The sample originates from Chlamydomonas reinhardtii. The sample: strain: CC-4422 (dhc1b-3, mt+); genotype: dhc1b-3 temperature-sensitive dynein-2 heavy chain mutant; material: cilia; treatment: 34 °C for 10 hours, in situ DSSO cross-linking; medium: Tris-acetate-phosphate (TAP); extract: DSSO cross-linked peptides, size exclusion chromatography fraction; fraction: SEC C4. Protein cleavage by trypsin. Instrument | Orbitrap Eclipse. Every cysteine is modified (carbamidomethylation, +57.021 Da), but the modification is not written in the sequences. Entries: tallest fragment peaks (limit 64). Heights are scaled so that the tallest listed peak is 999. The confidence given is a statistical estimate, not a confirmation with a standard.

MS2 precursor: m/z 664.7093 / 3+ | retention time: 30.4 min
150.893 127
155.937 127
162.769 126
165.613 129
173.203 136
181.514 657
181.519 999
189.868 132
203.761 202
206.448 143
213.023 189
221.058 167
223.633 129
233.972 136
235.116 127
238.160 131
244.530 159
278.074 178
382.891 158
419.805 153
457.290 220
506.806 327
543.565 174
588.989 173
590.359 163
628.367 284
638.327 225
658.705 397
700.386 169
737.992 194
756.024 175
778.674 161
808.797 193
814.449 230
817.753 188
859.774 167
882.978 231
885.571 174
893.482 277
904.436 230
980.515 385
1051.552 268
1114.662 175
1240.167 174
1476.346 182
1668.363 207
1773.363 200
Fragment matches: 638.327 (y6), 893.482 (y9 +GVV), 980.515 (y10 +S), 1051.552 (y11 +A), 814.449 (y17^2), 882.978 (y18^2 +H), 588.989 (y18^3), 506.806 (b10^2), 628.367 (b13^2 +SGV), 658.705 (parent-18^3)
Shortlist:
- KVHGVLLGHASGVVAASFSR (confidence 90%)
Modified residues: none
Theoretical neutral mass: 1991.1065 Da
Precursor mass error: -0.2 ppm
Cleavages seen: 7 of 19
Source protein: Nephrocystin 3-like N-terminal domain-containing protein (CHLRE_12g512750v5, A0A2K3D2H6)
Location: 1583-1602
Protein's organism: Chlamydomonas reinhardtii
Observed mass: 1991.106 Da
Order not shown by the fragments: K1-V2, G4-H9, G12-V13, A15-R20